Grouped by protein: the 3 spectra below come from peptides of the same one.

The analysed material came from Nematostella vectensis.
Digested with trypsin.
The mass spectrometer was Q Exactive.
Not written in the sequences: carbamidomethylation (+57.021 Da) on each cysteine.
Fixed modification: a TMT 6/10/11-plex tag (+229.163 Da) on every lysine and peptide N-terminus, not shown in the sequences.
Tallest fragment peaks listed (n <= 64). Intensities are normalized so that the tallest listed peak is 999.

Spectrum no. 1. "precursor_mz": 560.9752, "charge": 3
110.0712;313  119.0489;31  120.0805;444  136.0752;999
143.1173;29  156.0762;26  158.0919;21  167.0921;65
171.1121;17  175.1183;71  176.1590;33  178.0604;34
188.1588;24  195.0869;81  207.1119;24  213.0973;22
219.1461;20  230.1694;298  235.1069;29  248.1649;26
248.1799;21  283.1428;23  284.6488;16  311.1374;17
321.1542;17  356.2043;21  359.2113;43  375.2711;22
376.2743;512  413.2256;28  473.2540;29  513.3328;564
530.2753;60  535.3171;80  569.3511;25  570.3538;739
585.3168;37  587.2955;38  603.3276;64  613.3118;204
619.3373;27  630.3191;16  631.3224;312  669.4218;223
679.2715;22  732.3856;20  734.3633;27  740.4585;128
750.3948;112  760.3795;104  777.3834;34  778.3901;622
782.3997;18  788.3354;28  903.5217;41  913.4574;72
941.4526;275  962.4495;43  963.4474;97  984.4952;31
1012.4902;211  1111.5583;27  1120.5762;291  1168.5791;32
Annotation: [(376.27, "y1"), (513.33, "y2"), (570.35, "y3"), (669.42, "y4"), (740.46, "y5"), (903.52, "y6"), (359.21, "b1"), (473.25, "b2"), (530.28, "b3"), (631.32, "b4"), (778.39, "b5"), (941.45, "b6"), (1012.49, "b7"), (1111.56, "b8"), (1168.58, "b9"), (613.31, "b4-H2O"), (760.38, "b5-H2O"), (603.33, "a4"), (750.39, "a5"), (913.46, "a6"), (984.50, "a7"), (143.12, "internal AV-CO"), (167.09, "internal GH-CO"), (171.11, "internal AV"), (195.09, "internal GH"), (207.11, "internal YA-CO"), (235.11, "internal YA"), (283.14, "internal FY-CO"), (311.14, "internal FY"), (110.07, "Imm-H"), (120.08, "Imm-F"), (136.08, "Imm-Y"), (230.17, "whole tag")]
Top hit: ENGTFYAVGHK [99%]

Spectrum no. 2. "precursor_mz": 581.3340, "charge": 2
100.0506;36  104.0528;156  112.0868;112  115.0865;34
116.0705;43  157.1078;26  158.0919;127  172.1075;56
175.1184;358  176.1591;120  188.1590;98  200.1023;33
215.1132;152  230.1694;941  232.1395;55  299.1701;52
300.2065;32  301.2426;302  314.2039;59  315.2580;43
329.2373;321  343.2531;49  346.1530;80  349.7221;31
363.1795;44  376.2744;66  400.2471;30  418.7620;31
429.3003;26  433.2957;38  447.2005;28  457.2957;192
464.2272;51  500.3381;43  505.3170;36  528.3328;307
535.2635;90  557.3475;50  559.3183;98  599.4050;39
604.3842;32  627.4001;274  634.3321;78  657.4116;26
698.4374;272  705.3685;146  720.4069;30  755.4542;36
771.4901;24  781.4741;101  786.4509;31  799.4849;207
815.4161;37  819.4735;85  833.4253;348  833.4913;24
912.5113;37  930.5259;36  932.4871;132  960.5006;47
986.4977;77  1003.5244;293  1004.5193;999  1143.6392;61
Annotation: [(175.12, "y1"), (232.14, "y2"), (363.18, "y3"), (464.23, "y4"), (535.26, "y5"), (634.33, "y6"), (705.37, "y7"), (833.43, "y8"), (329.24, "b1"), (457.30, "b2"), (528.33, "b3"), (627.40, "b4"), (698.44, "b5"), (799.48, "b6"), (930.53, "b7"), (157.11, "y1-H2O"), (158.09, "y1-NH3"), (215.11, "y2-NH3"), (346.15, "y3-NH3"), (447.20, "y4-NH3"), (815.42, "y8-H2O"), (781.47, "b6-H2O"), (912.51, "b7-H2O"), (301.24, "a1"), (429.30, "a2"), (500.34, "a3"), (599.41, "a4"), (771.49, "a6"), (172.11, "internal QA-CO"), (200.10, "internal QA"), (299.17, "internal QAV"), (104.05, "Imm-M"), (112.09, "Imm-R-NH3"), (230.17, "whole tag")]
Top hit: VQAVATMGR [99%]

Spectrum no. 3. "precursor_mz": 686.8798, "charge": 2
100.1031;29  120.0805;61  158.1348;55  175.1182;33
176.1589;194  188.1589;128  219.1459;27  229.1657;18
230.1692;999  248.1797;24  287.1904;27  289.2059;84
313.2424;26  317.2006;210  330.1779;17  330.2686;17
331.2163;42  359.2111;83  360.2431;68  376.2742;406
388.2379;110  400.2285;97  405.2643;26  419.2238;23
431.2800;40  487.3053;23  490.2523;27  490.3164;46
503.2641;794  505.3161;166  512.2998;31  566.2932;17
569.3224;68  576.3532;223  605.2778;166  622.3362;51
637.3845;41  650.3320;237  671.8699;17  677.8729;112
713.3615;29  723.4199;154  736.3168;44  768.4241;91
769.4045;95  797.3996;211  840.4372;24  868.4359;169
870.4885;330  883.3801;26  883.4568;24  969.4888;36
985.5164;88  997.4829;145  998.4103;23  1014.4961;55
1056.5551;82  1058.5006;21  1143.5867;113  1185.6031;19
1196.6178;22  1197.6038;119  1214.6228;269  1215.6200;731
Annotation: [(376.27, "y1"), (505.32, "y2"), (576.35, "y3"), (723.42, "y4"), (870.49, "y5"), (985.52, "y6"), (1056.56, "y7"), (317.20, "b1"), (388.24, "b2"), (503.26, "b3"), (650.33, "b4"), (797.40, "b5"), (868.44, "b6"), (997.48, "b7"), (487.31, "y2-H2O"), (289.21, "a1"), (360.24, "a2"), (622.34, "a4"), (769.40, "a5"), (840.44, "a6"), (969.49, "a7"), (677.87, "prec-H2O^2"), (120.08, "Imm-F"), (230.17, "whole tag")]
Top hit: SADFFAEK [99%]

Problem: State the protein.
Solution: Rieske domain-containing protein (NEMVEDRAFT_v1g86396, A7RMA2).

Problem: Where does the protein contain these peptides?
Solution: ENGTFYAVGHK (36-46), SADFFAEK (188-195), VQAVATMGR (490-498).

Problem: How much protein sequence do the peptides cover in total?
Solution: Coverage: 28 of 509 residues, 6%.